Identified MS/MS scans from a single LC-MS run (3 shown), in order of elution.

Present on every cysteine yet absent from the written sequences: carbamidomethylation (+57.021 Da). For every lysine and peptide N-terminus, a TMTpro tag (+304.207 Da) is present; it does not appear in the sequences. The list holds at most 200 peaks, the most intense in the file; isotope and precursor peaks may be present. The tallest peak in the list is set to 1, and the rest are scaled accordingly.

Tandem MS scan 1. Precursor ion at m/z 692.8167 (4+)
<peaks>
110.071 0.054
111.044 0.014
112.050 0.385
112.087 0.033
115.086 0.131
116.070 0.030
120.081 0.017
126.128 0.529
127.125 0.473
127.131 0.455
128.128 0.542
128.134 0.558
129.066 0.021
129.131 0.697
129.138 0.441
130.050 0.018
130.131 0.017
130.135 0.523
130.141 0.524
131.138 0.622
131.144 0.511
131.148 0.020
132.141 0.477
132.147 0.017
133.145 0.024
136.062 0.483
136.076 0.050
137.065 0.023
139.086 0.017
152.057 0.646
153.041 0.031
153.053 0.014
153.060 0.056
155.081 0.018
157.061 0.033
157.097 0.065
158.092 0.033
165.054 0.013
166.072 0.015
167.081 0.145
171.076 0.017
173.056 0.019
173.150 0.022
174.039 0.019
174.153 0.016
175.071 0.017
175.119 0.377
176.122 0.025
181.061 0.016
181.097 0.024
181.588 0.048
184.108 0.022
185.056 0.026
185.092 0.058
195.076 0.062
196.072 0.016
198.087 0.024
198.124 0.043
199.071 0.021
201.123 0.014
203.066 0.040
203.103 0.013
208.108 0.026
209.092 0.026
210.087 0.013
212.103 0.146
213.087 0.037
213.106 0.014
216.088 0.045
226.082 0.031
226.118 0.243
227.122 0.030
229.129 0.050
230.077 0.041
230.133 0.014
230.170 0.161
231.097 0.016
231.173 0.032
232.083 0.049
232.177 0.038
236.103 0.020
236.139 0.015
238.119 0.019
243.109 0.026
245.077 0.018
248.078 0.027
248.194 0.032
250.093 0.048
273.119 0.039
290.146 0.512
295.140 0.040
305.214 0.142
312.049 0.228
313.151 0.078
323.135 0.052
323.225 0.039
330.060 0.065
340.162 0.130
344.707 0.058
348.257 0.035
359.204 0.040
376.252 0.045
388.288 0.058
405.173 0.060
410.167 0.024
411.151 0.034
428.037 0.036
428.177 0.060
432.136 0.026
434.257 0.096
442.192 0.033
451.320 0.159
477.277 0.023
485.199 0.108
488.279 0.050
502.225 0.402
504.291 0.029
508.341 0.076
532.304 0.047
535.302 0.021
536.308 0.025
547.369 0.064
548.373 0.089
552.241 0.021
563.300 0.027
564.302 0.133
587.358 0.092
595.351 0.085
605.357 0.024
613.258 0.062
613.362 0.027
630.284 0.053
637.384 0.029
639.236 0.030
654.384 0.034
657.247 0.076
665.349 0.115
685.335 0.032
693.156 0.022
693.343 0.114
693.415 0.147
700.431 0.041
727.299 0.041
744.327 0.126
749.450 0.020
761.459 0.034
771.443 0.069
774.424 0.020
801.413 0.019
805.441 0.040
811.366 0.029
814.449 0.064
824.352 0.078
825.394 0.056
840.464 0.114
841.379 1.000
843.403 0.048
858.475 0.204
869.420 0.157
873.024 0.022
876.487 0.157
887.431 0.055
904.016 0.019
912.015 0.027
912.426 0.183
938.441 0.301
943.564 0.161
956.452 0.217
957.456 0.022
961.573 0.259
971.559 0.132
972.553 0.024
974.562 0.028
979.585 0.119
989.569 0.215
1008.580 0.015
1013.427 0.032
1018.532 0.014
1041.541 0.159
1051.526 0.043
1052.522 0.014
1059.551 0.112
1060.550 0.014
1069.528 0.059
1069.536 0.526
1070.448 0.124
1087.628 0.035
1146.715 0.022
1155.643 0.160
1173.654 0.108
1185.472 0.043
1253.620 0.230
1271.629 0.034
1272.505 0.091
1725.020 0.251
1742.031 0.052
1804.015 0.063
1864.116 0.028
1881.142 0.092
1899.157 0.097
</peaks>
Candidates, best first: {"RGS(+79.97)TTSIPSPQSDGGDPNQPDDR": "85%", "RGST(+79.97)TSIPSPQSDGGDPNQPDDR": "10%"}
Annotation (top candidate):
841.38	y7
129.13	reporter ion
131.14	reporter ion
128.13	reporter ion
128.13	reporter ion
126.13	reporter ion
1069.54	b7-H2O
130.14	reporter ion
130.14	reporter ion
290.15	y2
131.14	reporter ion
132.14	reporter ion
127.13	reporter ion
127.13	reporter ion
129.14	reporter ion
502.23	y4
175.12	y1
1253.62	b9-H2O
956.45	b6-H2O
989.57	b7-H3PO4
869.42	b5-H2O
876.49	b6-H3PO4
305.21	whole tag
340.16	internal-PNQ
744.33	y6
1070.45	y10
485.20	y4-NH3
1173.65	b9-H3PO4
587.36	b3-H3PO4
1272.51	y12
824.35	y7-NH3
313.15	internal-SPQ
613.26	y5-NH3
405.17	y3
428.18	internal-PQSD
344.71	b4-H3PO4 2+
887.43	b5
630.28	y5
1185.47	y11
727.30	y6-NH3
230.08	internal-DGG
295.14	internal-SPQ-H2O
273.12	y2-NH3
1271.63	b9
112.09	imm(R-NH3)
158.09	y1-NH3
685.34	b3
1013.43	y9
176.12	y1 isotope
133.15	reporter ion
957.46	b6-H2O isotope
552.24	internal-PNQPD
131.15	reporter ion
130.13	reporter ion
132.15	reporter ion

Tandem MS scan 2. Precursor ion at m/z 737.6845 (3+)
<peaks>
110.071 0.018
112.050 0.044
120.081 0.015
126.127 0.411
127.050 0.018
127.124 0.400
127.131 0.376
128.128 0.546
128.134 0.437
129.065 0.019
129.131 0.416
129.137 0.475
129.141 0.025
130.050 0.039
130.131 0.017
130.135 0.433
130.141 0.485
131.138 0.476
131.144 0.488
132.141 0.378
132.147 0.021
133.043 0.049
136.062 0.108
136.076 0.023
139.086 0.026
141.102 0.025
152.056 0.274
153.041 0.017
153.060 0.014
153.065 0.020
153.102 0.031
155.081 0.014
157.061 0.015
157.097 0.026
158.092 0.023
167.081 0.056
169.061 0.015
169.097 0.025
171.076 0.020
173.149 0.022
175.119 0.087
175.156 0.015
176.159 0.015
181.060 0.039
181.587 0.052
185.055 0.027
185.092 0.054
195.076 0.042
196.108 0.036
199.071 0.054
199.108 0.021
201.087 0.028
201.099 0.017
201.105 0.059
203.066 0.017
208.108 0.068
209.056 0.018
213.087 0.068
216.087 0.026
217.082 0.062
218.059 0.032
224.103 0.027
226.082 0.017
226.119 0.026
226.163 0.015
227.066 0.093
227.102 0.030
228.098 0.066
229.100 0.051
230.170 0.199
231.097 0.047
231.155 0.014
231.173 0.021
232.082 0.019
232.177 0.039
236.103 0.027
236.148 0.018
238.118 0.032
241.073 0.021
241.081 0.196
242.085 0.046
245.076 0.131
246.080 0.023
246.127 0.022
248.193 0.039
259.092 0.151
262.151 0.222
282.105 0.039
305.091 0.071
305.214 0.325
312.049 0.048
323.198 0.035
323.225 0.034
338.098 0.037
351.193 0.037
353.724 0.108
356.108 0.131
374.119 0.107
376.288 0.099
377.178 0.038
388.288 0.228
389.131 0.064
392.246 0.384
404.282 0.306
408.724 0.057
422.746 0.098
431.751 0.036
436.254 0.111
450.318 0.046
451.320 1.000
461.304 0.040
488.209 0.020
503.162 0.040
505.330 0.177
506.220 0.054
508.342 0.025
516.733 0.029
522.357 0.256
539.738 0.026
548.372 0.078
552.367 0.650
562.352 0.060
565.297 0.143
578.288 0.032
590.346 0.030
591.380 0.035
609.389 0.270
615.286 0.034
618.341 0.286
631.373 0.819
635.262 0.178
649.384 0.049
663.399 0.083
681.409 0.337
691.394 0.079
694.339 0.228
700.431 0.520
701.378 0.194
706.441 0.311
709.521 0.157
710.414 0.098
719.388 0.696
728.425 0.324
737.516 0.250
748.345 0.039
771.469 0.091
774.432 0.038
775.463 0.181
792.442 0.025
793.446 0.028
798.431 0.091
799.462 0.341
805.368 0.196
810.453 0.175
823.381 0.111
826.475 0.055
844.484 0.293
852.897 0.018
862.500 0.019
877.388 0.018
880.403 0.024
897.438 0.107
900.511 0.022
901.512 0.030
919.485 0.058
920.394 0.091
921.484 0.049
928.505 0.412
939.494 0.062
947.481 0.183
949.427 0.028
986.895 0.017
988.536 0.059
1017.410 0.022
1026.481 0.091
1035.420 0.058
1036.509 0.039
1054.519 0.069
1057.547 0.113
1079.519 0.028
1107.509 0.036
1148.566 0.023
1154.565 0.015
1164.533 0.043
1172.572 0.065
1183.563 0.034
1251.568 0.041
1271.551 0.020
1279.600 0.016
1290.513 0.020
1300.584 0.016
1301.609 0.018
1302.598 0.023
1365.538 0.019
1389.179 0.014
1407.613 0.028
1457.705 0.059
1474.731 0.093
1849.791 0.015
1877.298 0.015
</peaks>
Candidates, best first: {"SPETPMCGSSS(+79.97)PSAK": "95%"}
Annotation:
451.32	y1
719.39	b4
128.13	reporter ion
131.14	reporter ion
130.14	reporter ion
131.14	reporter ion
129.14	reporter ion
128.13	reporter ion
130.14	reporter ion
129.13	reporter ion
126.13	reporter ion
127.12	reporter ion
392.25	b1
132.14	reporter ion
127.13	reporter ion
305.21	whole tag
706.44	y4
618.34	b3
609.39	y3
522.36	y2
701.38	b4-H2O
947.48	b6
775.46	y5-H3PO4
505.33	y2-NH3
353.72	y4 2+
798.43	b5-H2O
691.39	a4
305.09	internal-CGS
389.13	internal-PMC
919.49	a6
133.04	imm(C(cam))
1164.53	b8
1251.57	b9
461.30	a2
431.75	y6-H3PO4 2+
1107.51	b7
591.38	y3-H2O
590.35	a3
1407.61	b11-H3PO4
1079.52	a7
129.14	reporter ion
132.15	reporter ion
862.50	y6-H3PO4
130.13	reporter ion
226.16	y1 2+

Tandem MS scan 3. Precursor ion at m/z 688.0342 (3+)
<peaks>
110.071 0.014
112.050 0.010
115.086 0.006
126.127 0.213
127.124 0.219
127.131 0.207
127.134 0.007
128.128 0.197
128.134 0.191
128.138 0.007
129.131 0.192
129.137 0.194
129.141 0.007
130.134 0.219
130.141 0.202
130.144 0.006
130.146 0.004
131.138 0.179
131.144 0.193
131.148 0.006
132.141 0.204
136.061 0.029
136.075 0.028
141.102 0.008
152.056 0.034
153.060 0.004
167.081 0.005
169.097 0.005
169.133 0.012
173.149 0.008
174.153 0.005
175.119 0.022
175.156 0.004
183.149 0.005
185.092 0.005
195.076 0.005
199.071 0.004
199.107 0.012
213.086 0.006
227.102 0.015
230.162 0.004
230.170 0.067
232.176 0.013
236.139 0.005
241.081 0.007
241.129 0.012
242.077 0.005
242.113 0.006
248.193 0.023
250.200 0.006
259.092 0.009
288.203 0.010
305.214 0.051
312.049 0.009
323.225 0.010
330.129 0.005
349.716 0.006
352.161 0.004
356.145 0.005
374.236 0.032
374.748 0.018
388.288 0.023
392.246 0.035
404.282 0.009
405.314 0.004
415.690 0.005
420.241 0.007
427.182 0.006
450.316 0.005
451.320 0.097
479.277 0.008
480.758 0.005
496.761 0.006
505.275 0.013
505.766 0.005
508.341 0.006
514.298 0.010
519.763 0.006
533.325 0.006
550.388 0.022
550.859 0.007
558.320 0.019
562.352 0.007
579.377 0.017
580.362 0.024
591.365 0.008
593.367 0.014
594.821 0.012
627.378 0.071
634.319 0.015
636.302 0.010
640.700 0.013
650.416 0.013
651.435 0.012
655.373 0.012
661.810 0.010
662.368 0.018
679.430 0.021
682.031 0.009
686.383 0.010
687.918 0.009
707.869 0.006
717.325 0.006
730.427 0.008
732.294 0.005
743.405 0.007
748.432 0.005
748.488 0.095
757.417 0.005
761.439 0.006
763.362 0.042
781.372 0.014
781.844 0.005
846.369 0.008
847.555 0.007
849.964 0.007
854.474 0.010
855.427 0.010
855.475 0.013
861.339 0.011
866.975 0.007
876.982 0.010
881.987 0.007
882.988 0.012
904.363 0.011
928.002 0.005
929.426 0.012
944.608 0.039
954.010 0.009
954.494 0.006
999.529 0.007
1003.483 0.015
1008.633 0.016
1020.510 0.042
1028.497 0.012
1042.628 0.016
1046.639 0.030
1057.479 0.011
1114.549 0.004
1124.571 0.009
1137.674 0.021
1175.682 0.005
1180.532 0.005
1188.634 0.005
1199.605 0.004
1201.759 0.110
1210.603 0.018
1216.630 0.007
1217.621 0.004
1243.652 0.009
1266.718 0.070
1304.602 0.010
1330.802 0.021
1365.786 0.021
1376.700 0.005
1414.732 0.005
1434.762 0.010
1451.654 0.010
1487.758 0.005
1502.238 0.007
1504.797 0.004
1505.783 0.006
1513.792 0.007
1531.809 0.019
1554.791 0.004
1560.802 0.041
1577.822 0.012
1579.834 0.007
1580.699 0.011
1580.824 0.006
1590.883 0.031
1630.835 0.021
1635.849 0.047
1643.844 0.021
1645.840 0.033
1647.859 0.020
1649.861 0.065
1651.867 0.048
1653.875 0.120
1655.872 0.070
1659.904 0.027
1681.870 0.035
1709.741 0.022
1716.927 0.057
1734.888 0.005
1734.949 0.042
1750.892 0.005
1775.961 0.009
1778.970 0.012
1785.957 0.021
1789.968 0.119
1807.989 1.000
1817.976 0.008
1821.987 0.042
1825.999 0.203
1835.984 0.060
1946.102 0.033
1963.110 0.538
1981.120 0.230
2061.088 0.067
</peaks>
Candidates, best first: {"S(+79.97)MEETRPVPTVK": "90%"}
Annotation:
127.12	reporter ion
130.13	reporter ion
126.13	reporter ion
127.13	reporter ion
132.14	reporter ion
130.14	reporter ion
128.13	reporter ion
129.14	reporter ion
131.14	reporter ion
129.13	reporter ion
128.13	reporter ion
131.14	reporter ion
1201.76	y8
451.32	y1
748.49	y4
305.21	whole tag
1020.51	b6-H3PO4
763.36	b4-H3PO4
944.61	y6
1590.88	y11
550.39	y2
1330.80	y9
374.75	y4 2+
634.32	b3-H3PO4
505.28	b2-H3PO4
651.44	y3
655.37	p-H3PO4 3+
861.34	b4
682.03	p-H2O 3+
730.43	y10 2+
127.13	reporter ion
129.14	reporter ion
128.14	reporter ion
1513.79	b11-H3PO4
1216.63	b8-H3PO4
847.56	y5
550.86	y7 2+
707.87	b10-H3PO4 2+
131.15	reporter ion
130.14	reporter ion
732.29	b3
1414.73	b10-H3PO4
130.15	reporter ion

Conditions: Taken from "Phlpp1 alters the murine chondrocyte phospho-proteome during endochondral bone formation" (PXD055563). The sample material stems from Mus musculus. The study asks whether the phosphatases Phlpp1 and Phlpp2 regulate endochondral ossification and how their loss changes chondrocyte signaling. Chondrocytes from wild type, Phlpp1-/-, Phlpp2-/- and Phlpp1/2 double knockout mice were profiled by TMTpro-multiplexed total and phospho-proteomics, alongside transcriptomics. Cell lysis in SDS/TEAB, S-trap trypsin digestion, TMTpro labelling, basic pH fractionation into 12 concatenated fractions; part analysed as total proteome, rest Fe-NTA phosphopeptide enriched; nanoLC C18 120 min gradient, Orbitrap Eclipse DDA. The sample: material: chondrocytes; extract: phosphopeptide enriched (Fe-NTA); fraction: 06. Cleavage enzyme: trypsin.